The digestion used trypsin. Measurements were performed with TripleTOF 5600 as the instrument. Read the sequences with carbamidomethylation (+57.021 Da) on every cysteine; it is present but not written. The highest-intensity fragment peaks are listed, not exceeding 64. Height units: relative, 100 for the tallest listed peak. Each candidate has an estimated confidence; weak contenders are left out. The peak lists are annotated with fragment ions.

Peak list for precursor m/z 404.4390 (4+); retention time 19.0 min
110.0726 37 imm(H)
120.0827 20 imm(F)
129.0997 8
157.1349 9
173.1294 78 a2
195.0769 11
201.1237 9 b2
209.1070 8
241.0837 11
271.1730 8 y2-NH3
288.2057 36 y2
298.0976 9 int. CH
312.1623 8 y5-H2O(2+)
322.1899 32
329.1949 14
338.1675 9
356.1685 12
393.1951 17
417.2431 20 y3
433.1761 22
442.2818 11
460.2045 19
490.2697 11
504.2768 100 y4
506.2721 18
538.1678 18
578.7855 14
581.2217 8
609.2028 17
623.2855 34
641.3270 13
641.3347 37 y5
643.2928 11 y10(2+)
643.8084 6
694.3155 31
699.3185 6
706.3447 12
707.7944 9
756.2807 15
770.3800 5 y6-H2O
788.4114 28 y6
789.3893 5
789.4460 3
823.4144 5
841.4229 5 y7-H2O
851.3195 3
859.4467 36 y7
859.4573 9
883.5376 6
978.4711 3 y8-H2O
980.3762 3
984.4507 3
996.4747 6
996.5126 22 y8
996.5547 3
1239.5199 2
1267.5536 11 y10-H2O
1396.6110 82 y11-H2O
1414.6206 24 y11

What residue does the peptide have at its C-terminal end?
Arginine (R)

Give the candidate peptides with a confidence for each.
SLEECHAFHSEIR (confident, 99%)